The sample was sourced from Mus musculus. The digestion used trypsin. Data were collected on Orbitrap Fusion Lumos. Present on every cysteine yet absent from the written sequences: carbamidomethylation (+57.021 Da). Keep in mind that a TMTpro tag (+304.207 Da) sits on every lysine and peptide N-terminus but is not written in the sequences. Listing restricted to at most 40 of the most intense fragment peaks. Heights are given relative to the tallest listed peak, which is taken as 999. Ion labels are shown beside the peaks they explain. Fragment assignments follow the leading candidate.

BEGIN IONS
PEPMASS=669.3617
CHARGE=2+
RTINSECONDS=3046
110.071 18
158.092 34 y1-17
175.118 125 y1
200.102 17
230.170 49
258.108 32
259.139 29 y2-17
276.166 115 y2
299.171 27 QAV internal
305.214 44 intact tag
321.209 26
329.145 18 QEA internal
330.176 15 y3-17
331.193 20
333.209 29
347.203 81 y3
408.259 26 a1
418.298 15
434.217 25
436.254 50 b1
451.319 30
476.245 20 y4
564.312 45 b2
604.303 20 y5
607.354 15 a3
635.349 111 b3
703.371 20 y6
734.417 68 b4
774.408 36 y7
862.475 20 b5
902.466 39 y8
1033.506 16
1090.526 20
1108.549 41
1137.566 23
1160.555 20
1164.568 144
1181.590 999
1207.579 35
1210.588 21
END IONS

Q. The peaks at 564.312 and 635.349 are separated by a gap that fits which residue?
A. The residue mass of alanine (A) is 71.037, which matches the gap of 71.037.

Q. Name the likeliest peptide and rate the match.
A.
  MQAVQEATR (0.99)

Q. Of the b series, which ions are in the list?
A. b1, b2, b3, b4 and b5.

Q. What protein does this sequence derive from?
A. Plectin (Plec, Q9QXS1), residues 2461 to 2469.

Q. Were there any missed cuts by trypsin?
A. Zero missed sites.